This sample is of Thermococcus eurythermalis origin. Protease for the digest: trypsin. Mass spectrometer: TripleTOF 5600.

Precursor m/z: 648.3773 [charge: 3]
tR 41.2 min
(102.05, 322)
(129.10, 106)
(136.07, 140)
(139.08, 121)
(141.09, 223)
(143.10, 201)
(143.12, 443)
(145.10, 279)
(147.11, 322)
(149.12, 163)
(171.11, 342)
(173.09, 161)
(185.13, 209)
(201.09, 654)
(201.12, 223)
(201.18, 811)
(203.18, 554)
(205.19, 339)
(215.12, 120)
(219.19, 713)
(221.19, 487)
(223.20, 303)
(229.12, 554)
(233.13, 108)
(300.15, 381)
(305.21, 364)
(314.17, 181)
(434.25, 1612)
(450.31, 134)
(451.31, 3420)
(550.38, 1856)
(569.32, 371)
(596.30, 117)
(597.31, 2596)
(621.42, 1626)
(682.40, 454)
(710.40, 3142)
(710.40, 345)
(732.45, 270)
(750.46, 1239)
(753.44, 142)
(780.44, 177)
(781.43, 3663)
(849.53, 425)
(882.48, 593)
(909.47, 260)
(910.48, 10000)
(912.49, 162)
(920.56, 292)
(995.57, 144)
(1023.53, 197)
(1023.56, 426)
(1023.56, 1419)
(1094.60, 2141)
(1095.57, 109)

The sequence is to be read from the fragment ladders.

The precursor at m/z 648.3773, charge 3+, has a neutral mass of 1942.110 Da.

From the C-terminus, the y series, with water plus one proton (19.018) as its origin:
y1 451.31: +432.29 = K(+304.21)
y2 550.38: +99.07 = V
y3 621.42: +71.04 = A
y4 750.46: +129.04 = E
y5 849.53: +99.07 = V
y6 920.56: +71.03 = A
What is left from the last y ion to MH+: 1022.56 = a gap, left open

b fragments, read from the N-terminus, starting with one proton (1.007):
b1 434.25: +433.24 = E with the terminal +304.21
b2 597.31: +163.06 = Y
b3 710.40: +113.09 = L/I
b4 781.43: +71.03 = A
b5 910.48: +129.05 = E
b6 1023.56: +113.08 = L/I
b7 1094.60: +71.04 = A

Result: [iTRAQ8plex]-EYLAEIAVEAVK[iTRAQ8plex], 1942.124 Da (calculated). The ladders do not distinguish L from I.

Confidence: very strong
Matched peaks: 102.05 is immonium E, 136.07 is immonium Y, 143.12 is int AV-28, 171.11 is int AV, 173.09 is int AE-28, 185.13 is int LA, 201.09 is int AE, 201.12 is int VE-28, 229.12 is int VE, 300.15 is int AVE, 305.21 is intact tag, 314.17 is int LAE, 434.25 is b1, 451.31 is y1, 550.38 is y2, 569.32 is a2, 597.31 is b2, 621.42 is y3, 682.40 is a3, 710.40 is b3, 732.45 is y4-18, 750.46 is y4, 753.44 is a4, 781.43 is b4, 849.53 is y5, 882.48 is a5, 910.48 is b5, 920.56 is y6, 995.57 is a6, 1023.56 is b6, 1094.60 is b7